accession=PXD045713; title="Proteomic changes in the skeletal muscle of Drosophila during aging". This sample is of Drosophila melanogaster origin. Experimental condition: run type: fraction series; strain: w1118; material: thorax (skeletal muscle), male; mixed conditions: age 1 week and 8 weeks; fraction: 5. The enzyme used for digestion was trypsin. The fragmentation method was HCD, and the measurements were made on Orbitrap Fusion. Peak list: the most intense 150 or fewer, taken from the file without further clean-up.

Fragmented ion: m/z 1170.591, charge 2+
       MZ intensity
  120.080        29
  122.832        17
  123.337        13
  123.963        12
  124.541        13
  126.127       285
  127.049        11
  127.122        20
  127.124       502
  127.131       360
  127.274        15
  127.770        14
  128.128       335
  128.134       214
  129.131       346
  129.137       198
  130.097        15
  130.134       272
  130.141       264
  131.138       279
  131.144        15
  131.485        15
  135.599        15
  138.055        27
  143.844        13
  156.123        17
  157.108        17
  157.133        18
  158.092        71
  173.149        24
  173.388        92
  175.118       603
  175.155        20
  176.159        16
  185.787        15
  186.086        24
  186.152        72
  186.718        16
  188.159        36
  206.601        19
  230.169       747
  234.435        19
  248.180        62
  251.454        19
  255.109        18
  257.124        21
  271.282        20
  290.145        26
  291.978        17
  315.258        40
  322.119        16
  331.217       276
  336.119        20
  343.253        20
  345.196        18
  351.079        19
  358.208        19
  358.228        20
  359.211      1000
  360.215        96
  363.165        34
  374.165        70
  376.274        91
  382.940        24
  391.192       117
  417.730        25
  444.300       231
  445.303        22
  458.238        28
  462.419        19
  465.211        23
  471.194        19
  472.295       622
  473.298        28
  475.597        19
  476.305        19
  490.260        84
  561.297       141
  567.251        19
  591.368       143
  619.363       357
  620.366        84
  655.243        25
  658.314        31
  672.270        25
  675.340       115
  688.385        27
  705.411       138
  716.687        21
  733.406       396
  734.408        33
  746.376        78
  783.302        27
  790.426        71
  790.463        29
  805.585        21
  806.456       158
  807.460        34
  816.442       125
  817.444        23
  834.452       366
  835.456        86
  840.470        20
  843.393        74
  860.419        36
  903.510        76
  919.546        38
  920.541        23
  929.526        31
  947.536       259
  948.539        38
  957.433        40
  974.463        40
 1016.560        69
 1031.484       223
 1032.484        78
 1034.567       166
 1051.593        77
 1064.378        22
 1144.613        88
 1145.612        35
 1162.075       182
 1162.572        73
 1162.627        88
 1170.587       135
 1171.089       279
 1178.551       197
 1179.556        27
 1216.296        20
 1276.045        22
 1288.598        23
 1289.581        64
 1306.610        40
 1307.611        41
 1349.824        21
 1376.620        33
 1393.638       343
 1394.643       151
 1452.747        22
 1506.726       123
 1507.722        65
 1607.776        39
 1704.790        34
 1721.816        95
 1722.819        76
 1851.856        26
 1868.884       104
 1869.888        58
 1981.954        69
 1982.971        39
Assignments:
120.08 imm. F
126.13 reporter
127.12 reporter
127.12 reporter
127.13 reporter
128.13 reporter
128.13 reporter
129.13 reporter
129.14 reporter
130.13 reporter
130.14 reporter
131.14 reporter
131.14 reporter
157.11 y1-H2O
158.09 y1-NH3
175.12 y1
186.09 internal NA
230.17 whole tag
257.12 internal ANA
290.15 y2
331.22 a1
359.21 b1
360.22 b1+i
363.17 internal FNT
374.17 y3-NH3
391.19 y3
444.30 a2
445.30 a2+i
472.30 b2
473.30 b2+i
490.26 y4
561.30 y5
591.37 a3
619.36 b3
620.37 b3+i
658.31 y6-NH3
675.34 y6
705.41 a4
733.41 b4
734.41 b4+i
746.38 y7
806.46 a5
807.46 a5+i
816.44 b5-H2O
817.44 b5-H2O+i
834.45 b5
835.46 b5+i
843.39 y8-NH3
860.42 y8
919.55 a6
929.53 b6-H2O
947.54 b6
948.54 b6+i
957.43 y9-NH3
974.46 y9
1016.56 b7-H2O
1031.48 y10
1032.48 y10+i
1034.57 b7
1144.61 b8-H2O
1145.61 b8-H2O+i
1162.08 prec-NH3^2
1162.57 prec-NH3^2+i
1162.63 b8
1170.59 prec^2
1171.09 prec^2+i
1178.55 y11
1179.56 y11+i
1288.60 y12-H2O
1289.58 y12-NH3
1306.61 y12
1307.61 y12+i
1376.62 y13-NH3
1393.64 y13
1394.64 y13+i
1506.73 y14
1507.72 y14+i
1607.78 y15
1704.79 y16-NH3
1721.82 y16
1722.82 y16+i
1851.86 y17-NH3
1868.88 y17
1869.89 y17+i
1981.95 y18
1982.97 y18+i
Candidate: [+229.1629]-ELFNTISQFGNNANAVTDR, 99%
PTMs: a TMT 6/10/11-plex tag on the N-terminus
Share of listed intensity explained: 89%
Bonds covered: 18 of 18
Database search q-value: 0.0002
Source protein: Pericardine (prc, Q9U617)
Protein positions: 1459-1477
Species: Drosophila melanogaster
Residues the ladder does not order: none